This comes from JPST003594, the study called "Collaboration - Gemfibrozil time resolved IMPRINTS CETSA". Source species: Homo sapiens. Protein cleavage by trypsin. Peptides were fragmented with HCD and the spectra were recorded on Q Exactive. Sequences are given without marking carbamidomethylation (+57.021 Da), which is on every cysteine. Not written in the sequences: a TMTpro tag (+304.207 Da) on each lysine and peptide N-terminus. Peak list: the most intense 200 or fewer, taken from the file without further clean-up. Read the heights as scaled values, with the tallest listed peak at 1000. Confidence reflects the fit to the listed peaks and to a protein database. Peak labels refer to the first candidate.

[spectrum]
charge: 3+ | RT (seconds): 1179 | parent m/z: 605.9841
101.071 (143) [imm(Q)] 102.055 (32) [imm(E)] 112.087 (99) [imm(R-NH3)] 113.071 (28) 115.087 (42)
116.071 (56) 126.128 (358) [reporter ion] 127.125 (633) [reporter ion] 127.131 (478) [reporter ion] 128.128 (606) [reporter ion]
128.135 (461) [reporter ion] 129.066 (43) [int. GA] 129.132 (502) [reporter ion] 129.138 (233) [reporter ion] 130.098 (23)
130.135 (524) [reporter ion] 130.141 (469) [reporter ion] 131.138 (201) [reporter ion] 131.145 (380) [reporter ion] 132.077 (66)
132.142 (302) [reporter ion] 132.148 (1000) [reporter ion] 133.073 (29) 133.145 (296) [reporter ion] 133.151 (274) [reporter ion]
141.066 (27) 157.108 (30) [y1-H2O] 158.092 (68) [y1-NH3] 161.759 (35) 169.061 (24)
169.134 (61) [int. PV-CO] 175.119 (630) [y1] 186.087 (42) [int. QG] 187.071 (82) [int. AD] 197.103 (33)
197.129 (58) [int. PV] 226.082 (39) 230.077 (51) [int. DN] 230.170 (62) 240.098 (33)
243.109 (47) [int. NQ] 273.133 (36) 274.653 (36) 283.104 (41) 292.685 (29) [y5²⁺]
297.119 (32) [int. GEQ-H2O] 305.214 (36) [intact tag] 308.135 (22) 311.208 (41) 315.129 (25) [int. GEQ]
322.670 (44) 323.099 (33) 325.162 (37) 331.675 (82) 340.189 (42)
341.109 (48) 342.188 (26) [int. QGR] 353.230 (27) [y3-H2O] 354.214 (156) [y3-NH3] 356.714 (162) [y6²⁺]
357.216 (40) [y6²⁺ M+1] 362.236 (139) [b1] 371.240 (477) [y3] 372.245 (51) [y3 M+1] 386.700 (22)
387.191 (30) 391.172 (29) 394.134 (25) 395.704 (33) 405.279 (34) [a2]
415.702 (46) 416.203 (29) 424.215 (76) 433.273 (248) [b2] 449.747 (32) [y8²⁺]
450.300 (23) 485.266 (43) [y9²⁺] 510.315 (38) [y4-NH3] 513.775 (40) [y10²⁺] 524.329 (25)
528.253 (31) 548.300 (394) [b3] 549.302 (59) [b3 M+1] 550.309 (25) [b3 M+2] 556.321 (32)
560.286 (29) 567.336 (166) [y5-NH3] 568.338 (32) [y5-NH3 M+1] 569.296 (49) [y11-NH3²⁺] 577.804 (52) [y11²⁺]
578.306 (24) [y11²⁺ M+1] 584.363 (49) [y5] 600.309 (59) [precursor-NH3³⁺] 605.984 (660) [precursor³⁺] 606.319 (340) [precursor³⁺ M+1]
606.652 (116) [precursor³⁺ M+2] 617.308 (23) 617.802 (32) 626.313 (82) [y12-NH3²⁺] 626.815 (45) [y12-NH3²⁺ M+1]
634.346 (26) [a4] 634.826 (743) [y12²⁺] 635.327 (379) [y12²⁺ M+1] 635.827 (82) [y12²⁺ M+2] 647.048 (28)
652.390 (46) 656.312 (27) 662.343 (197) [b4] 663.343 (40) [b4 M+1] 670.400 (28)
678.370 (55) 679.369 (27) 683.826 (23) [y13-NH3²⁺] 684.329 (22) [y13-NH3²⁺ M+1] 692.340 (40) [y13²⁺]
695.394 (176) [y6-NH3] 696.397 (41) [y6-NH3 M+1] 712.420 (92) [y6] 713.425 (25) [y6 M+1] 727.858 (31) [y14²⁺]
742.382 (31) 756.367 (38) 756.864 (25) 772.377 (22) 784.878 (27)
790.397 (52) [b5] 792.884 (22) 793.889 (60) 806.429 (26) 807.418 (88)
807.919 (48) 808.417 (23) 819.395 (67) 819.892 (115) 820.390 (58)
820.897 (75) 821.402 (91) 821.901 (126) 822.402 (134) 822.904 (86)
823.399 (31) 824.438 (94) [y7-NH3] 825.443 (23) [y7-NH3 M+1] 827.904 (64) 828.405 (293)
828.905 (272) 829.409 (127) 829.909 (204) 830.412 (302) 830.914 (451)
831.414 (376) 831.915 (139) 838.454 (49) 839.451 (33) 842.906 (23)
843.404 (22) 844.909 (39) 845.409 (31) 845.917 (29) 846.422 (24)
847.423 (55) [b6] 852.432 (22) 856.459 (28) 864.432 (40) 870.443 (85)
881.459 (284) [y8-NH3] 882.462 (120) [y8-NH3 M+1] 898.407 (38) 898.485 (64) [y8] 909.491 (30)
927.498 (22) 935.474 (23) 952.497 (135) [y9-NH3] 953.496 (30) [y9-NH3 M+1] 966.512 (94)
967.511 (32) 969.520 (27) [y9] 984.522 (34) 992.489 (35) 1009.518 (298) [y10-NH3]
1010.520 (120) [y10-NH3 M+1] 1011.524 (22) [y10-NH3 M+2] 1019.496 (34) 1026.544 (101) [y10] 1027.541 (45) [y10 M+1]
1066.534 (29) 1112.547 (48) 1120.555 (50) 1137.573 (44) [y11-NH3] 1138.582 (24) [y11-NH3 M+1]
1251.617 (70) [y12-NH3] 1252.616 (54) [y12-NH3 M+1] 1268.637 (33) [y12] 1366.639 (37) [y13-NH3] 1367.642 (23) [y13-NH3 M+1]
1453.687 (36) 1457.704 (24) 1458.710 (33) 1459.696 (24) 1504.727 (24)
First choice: GADNQGAGEQGRPVR [99%]
Molecular formula: C67[13C]7H123N25[15N]2O26; Calculated mass: 1814.9308 Da; Explained intensity: 72%; Cleavages seen: 11 of 14; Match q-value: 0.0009; From protein: Y-box-binding protein 1 (YBX1, P67809); Specificity: one end was not made by the enzyme